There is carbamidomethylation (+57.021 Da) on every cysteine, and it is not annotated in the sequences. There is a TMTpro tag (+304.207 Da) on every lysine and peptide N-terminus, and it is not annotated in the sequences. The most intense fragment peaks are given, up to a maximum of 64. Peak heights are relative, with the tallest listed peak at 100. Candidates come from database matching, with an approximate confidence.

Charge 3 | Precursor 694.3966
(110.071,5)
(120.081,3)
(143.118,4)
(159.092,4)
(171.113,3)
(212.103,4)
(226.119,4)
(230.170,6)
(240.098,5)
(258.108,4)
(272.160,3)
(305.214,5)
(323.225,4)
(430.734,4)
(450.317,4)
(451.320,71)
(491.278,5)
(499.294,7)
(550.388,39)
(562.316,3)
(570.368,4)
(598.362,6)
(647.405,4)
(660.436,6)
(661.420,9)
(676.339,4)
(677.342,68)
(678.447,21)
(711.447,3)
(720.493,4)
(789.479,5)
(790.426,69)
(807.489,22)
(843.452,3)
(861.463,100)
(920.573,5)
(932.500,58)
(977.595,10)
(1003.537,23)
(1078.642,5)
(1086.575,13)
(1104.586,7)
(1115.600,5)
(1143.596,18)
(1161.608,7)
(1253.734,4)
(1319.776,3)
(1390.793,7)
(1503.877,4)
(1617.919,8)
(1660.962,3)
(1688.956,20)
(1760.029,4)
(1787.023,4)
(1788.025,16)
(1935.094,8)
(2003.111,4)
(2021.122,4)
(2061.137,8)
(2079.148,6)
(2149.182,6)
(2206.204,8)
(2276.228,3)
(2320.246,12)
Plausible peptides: {"ADADLAAATGLEQVK": "near certain"}
Molecular formula: C78[13C]14H155N19[15N]4O30
Share of listed intensity explained: 74%
Bond coverage: 13 of 14
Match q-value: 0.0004
Residues the ladder does not order: A1-D2
Interpreted peaks: int. GL-CO (143.118), int. GL (171.113), int. EQ-H2O (240.098), int. EQ (258.108), int. TGL (272.160), tag ion (305.214), y1+ (451.320), b2+ (491.278), y2+ (550.388), b3+ (562.316), y3-H2O+ (660.436), y3-NH3+ (661.420), b4+ (677.342), y3+ (678.447), y4-H2O+ (789.479), b5+ (790.426), y4+ (807.489), b6-H2O+ (843.452), b6+ (861.463), y5+ (920.573), b7+ (932.500), y6+ (977.595), b8+ (1003.537), y7+ (1078.642), b9-H2O+ (1086.575), b9+ (1104.586), b10-H2O+ (1143.596), b10+ (1161.608)

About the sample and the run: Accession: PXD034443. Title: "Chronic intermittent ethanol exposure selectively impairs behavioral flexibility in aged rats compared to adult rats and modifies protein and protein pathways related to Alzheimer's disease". Derived from Rattus norvegicus. Experimental condition: material: hippocampus; time: young adult (8 weeks old at start); tmt mix: ethanol gavage and water gavage rats; fraction: 20. Peptides were produced with trypsin as the protease. Source instrument: Q Exactive HF.